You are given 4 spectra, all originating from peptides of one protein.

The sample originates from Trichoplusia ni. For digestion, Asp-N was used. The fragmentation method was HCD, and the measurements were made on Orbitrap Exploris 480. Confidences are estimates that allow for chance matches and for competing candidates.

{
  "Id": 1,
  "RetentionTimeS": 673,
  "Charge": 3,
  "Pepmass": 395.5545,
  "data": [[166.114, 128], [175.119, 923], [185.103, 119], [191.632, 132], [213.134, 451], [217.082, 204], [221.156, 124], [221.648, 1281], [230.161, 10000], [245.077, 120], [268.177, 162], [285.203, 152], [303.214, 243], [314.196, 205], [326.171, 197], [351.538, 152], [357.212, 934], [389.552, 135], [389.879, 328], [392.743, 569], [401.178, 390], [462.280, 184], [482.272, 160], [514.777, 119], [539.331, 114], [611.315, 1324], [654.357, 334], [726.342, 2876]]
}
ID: DERPIDKRR (99%)
Interpreted peaks:
166.114  y2^2+
175.119  y1
217.082  a2
221.648  y3-NH3^2+
230.161  y3^2+
245.077  b2
285.203  KR internal
314.196  y2-NH3
326.171  PID internal
357.212  y8^3+
389.552  prec-H2O^3+
389.879  prec-NH3^3+
392.743  y6^2+
401.178  b3
462.280  y7-NH3^2+
482.272  RPID internal
611.315  b5
726.342  b6

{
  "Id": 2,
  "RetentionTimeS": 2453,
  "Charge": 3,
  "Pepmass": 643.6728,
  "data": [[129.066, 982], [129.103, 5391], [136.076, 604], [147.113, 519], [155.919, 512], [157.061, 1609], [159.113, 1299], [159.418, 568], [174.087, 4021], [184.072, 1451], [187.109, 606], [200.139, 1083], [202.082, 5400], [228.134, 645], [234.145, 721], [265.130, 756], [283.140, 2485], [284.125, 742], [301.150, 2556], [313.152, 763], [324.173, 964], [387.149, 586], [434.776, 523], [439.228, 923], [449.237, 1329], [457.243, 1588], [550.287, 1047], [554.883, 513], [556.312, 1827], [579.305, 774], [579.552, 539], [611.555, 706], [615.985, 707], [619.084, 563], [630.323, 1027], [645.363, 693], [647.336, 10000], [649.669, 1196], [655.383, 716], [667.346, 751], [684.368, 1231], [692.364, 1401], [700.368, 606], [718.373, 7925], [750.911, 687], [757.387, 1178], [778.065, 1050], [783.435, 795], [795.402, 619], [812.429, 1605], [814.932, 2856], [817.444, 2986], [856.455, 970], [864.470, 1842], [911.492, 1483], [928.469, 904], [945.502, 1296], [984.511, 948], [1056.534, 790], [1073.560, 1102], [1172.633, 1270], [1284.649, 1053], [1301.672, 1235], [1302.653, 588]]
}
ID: NSVGAAKEVQQVAPTNTSK (99%)
Interpreted peaks:
129.066  GA internal
129.103  y1-H2O
147.113  y1
159.113  SV-CO internal
174.087  a2
184.072  b2-H2O
187.109  SV internal
200.139  AK internal
202.082  b2
228.134  VQ internal
234.145  y2
283.140  b3-H2O
284.125  b3-NH3
301.150  b3
313.152  PTN internal
324.173  y6^2+
449.237  y4
550.287  y5
647.336  y6
700.368  y7-H2O
718.373  y7
750.911  y14^2+
757.387  b8
814.932  y16^2+
817.444  y8
856.455  b9
864.470  y17^2+
928.469  y9-NH3
945.502  y9
984.511  b10
1056.534  y10-NH3
1073.560  y10
1172.633  y11
1284.649  y12-NH3
1301.672  y12

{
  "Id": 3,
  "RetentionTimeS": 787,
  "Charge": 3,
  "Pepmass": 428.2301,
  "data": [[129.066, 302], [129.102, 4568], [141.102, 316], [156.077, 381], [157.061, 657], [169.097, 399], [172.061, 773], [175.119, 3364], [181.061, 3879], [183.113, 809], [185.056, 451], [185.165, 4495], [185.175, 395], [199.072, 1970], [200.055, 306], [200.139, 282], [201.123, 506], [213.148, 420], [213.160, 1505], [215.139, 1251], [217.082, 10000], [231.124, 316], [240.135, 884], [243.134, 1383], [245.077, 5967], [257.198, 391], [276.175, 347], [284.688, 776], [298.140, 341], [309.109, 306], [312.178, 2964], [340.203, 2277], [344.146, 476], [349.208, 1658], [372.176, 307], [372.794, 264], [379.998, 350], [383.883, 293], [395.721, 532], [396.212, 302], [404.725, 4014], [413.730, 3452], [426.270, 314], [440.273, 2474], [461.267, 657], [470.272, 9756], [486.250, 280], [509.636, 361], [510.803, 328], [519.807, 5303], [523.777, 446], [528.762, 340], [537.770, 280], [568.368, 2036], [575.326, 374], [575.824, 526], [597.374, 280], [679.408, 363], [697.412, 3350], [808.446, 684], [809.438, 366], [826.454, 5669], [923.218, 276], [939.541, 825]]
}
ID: DEVIEEKKHR (99%)
Interpreted peaks:
175.119  y1
185.165  VI-CO internal
213.160  VI internal
215.139  IE-CO internal
217.082  a2
243.134  IE internal
245.077  b2
257.198  KK internal
276.175  y4-NH3^2+
284.688  y4^2+
312.178  y2
340.203  y5-H2O^2+
344.146  b3
349.208  y5^2+
372.176  IEE internal
404.725  y6-H2O^2+
413.730  y6^2+
440.273  y3
461.267  y7-H2O^2+
470.272  y7^2+
510.803  y8-H2O^2+
519.807  y8^2+
568.368  y4
575.326  y9-H2O^2+
575.824  y9-H2O^2+ M+1
697.412  y5
808.446  y6-H2O
826.454  y6
939.541  y7

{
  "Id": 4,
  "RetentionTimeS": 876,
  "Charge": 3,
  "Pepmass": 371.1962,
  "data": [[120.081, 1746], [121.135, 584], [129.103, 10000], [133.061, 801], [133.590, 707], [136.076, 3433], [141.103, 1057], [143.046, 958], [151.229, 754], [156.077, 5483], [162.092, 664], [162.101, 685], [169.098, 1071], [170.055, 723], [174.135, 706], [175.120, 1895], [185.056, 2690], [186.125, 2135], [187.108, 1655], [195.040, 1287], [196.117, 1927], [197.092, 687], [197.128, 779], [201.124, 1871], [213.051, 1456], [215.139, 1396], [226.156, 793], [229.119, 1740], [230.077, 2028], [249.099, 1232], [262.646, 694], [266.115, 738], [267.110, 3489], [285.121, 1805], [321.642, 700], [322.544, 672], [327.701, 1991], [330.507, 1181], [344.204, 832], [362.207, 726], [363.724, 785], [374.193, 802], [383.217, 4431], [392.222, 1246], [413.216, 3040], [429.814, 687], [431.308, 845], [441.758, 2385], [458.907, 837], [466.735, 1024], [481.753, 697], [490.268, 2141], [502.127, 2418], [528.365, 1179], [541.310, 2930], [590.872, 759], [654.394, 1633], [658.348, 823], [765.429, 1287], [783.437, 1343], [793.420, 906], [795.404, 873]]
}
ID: DNVEIKKEH (99%)
Interpreted peaks:
156.077  y1
213.051  b2-NH3
230.077  b2
262.646  y4-NH3^2+
267.110  y2-H2O
285.121  y2
327.701  y5^2+
383.217  y6-H2O^2+
392.222  y6^2+
413.216  y3
441.758  y7^2+
490.268  y8-NH3^2+
541.310  y4
654.394  y5
765.429  y6-H2O
783.437  y6

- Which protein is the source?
  Venom dipeptidyl peptidase 4 (LOC113501552, A0A7E5WD01).